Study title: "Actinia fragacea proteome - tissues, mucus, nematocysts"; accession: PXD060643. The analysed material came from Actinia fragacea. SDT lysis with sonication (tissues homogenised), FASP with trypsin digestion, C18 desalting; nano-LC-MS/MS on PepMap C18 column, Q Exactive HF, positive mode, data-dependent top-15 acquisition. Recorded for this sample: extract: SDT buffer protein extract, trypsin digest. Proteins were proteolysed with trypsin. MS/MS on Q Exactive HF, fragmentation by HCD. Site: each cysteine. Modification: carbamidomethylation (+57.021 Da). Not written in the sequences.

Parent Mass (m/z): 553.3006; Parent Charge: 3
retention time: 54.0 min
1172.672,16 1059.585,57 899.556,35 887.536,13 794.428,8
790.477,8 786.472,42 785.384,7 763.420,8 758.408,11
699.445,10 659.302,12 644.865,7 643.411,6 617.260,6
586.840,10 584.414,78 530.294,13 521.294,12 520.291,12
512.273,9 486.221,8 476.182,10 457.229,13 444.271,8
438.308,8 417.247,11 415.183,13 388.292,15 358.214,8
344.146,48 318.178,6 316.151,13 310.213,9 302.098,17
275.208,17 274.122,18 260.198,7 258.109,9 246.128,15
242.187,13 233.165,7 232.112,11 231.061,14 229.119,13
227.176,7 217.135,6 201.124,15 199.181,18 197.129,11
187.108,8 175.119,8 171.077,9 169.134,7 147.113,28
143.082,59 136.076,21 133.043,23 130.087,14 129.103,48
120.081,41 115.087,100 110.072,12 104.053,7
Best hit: AADDLLCLSDPVLKK 0.99
Modifications: only the fixed ones
Molecular formula: C72H124N18O24S
Error: +2.6 ppm
Backbone bonds with an ion: 11 of 14
From protein: Uncharacterized protein LOC116295502 (LOC116295502, A0A6P8HV56)
Position in protein: 225-239
Observed mass: 1656.880 Da
Residues the ladder does not order: D4-L5, P11-V12
Peak assignments: {"a2": 115.09, "y5": 584.41, "b2": 143.08, "y9": 1059.59, "int(DDL)": 344.15, "y1-H2O": 129.10, "y7": 786.47, "y8": 899.56, "y1": 147.11, "Imm-C(cam)": 133.04, "int(LC)": 274.12, "int(LL-CO)": 199.18, "y2": 275.21, "int(ADD)": 302.10, "y10": 1172.67, "int(LS)": 201.12, "y3": 388.29, "int(LC-CO)": 246.13, "y1-NH3": 130.09, "int(DD)": 231.06, "int(DL)": 229.12, "int(ADDL)": 415.18, "int(DDLL)": 457.23, "int(LSD)": 316.15, "int(LK)": 242.19, "y9²⁺": 530.29, "y9-H2O²⁺": 521.29, "y13²⁺": 758.41, "int(PV)": 197.13, "int(CLSD)": 476.18, "y10²⁺": 586.84, "y6": 699.45, "b3": 258.11, "int(PVL)": 310.21, "b5": 486.22, "int(PVLK)": 438.31, "int(LL)": 227.18, "int(PV-CO)": 169.13}